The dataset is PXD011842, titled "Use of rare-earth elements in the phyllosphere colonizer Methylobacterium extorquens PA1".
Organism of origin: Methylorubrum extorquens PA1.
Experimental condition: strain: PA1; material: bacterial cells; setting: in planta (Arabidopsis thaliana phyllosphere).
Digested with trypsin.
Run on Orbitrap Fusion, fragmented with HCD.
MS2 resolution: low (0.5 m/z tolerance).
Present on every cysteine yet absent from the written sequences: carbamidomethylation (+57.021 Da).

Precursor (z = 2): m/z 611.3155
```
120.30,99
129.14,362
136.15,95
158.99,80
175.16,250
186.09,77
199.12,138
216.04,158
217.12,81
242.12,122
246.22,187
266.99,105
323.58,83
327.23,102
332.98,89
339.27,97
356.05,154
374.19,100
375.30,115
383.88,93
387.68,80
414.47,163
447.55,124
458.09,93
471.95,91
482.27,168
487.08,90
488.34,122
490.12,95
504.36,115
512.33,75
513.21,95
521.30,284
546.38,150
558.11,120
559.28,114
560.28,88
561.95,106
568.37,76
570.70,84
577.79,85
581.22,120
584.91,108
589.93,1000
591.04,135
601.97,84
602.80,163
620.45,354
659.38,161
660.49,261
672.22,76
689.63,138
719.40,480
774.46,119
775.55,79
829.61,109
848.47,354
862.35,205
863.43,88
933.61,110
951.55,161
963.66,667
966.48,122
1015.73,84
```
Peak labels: y1 at 175.16; y2 at 246.22; y4 at 521.30; y5 at 620.45; y6 at 719.40; y7 at 848.47; y8 at 963.66; y8++ at 482.27; y9++ at 546.38; b3 at 374.19; y3-H2O at 375.30; b2-NH3 at 242.12
Leading candidate: [Carbamyl]-SKDEVVQFAR
Confidence in the match: 80%
Competing matches: -
Neutral mass: 1220.616 Da